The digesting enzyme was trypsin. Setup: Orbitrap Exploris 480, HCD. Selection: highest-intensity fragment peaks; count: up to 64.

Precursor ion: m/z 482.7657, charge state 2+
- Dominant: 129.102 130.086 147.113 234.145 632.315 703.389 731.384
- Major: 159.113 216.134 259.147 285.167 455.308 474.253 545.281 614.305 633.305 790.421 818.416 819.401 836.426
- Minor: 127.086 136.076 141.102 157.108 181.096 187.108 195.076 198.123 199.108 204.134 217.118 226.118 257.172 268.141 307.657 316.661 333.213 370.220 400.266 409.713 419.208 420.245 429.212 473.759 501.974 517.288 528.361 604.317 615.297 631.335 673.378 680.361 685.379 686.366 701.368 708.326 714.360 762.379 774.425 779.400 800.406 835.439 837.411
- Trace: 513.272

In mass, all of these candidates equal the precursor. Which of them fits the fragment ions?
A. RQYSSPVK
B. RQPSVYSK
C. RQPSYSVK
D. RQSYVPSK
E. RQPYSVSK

E = RQPYSVSK.

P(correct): 99%
Fragment ions: {"y1-18": 129.102, "y1-17": 130.086, "immonium Y": 136.076, "y1": 147.113, "internal-SV-28": 159.113, "internal-SV": 187.108, "internal-QP-28": 198.123, "y2-18": 216.134, "y2-17": 217.118, "internal-QP": 226.118, "y2": 234.145, "a2": 257.172, "b2-17": 268.141, "b2": 285.167, "b5-18^2": 307.657, "b5^2": 316.661, "y3": 333.213, "b7^2": 409.713, "y4": 420.245, "prec-18^2": 473.759, "prec-17^2": 474.253, "a4": 517.288, "b4": 545.281, "a5": 604.317, "b5-18": 614.305, "b5": 632.315, "y6": 680.361, "a6": 703.389, "b6-17": 714.360, "b6": 731.384, "a7": 790.421, "b7-18": 800.406, "b7": 818.416}